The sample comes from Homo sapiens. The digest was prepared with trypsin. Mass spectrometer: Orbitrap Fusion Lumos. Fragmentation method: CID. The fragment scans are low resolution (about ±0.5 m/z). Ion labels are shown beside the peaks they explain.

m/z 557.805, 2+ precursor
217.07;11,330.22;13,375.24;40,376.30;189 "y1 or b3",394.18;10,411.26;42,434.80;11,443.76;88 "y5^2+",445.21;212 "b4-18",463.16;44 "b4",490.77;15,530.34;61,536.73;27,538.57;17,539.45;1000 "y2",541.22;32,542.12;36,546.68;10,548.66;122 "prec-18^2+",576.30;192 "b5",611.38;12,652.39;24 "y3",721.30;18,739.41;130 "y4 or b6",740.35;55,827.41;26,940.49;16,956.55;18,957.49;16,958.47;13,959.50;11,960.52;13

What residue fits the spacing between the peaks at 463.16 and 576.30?
For a gap of 113.14, the match is leucine or isoleucine (L/I), with residue mass 113.08.

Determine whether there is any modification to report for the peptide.
Yes, as follows: oxidation on M3 and a TMT 6/10/11-plex tag on K7.

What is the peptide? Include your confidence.
DIM[+15.9949]SIYK[+229.1629]
Confidence in the match: 0.99

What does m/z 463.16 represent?
m/z 463.16 corresponds to b4, i.e. the first 4 residues (DIMS), charge 1+.

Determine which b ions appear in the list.
b4 and b5.

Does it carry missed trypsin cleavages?
No site was missed.